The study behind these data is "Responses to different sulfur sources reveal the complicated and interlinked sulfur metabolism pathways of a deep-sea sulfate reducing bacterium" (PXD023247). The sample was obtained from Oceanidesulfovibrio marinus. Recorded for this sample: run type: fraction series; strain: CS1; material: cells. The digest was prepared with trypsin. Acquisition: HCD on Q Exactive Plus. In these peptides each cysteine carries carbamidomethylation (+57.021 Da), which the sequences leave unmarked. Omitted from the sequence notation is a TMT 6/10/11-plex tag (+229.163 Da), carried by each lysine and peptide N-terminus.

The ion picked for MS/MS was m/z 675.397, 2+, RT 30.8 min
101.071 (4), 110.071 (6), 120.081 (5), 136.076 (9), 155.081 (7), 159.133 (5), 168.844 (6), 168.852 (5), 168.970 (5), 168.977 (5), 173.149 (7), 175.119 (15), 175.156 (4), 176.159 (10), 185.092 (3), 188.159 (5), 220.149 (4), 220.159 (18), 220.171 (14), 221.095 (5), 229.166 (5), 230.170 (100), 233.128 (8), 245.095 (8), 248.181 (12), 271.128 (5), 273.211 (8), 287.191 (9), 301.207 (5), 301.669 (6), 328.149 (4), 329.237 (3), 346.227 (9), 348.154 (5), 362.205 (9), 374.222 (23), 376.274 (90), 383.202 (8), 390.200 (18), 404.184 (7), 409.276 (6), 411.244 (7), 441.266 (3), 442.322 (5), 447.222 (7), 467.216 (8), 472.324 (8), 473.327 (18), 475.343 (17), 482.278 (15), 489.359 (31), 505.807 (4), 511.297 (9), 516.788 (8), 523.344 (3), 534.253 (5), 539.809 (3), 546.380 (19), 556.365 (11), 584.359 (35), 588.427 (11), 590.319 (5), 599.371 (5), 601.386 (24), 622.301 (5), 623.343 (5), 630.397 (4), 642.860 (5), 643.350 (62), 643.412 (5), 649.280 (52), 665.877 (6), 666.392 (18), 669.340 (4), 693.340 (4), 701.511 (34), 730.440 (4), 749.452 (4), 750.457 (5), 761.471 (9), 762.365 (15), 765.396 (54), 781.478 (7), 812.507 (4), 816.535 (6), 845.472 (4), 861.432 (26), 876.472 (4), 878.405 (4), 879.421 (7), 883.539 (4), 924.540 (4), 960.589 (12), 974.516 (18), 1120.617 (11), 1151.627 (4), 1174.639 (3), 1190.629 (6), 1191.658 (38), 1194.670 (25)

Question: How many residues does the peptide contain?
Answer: Its length is 8 residues.

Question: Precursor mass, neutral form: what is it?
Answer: Neutral mass: 1348.779 Da; formula: (m/z − 1.00728) × 2.

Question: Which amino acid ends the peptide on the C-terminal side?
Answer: Lysine, K.

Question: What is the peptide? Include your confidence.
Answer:
1. CGSDLVIK | 0.99

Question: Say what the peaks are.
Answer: {"intact tag": 230.170, "a1": 362.205, "y1": 376.274, "b1": 390.200, "b2": 447.222, "y2": 489.359, "b3": 534.253, "y3": 588.427, "b4": 649.280, "precursor-H2O++": 666.392, "y4": 701.511, "b5": 762.365, "y5": 816.535, "b6": 861.432, "y7": 960.589, "b7": 974.516}
Likely interfering peptide: NYDAWPK (2+, m/z 676.37): y2 473.327, b3 622.301, b4 693.340, y4 730.440, y5 845.472, b5 879.421